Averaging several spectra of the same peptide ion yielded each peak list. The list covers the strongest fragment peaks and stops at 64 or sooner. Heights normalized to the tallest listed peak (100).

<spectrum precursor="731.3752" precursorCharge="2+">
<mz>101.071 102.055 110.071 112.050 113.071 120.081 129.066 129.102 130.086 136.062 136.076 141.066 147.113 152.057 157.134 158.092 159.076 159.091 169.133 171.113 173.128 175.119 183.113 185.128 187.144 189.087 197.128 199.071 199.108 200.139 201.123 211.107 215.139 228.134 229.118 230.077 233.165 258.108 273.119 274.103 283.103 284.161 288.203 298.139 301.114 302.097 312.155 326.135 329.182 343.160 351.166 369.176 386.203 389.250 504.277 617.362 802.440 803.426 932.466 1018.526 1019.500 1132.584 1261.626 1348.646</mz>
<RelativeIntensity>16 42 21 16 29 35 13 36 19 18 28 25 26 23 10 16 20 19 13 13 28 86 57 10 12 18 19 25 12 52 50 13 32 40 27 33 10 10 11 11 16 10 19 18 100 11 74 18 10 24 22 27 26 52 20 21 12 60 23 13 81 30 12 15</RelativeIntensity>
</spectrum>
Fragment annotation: 175.119 is y1 | 288.203 is y2 | 389.250 is y3 | 504.277 is y4 | 617.362 is y5 | 803.426 is y7 | 932.466 is y8 | 1019.500 is y9 | 1132.584 is y10 | 1261.626 is y11 | 1348.646 is y12 | 201.123 is b2 | 158.092 is y1-NH3 | 183.113 is b2-H2O | 312.155 is b3-H2O | 173.128 is a2 | 274.103 is internal SEG | 102.055 is imm(E)
Proposed peptide: ISELSEGQ[Deamidated]IDTLR
ID confidence: confident, 99%
PTMs: deamidation on Q8 | Bonds covered: 11 of 12 | Residues the ladder does not order: G7-Q8

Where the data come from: Sample from Escherichia coli. Tandem mass spectra were obtained by HCD.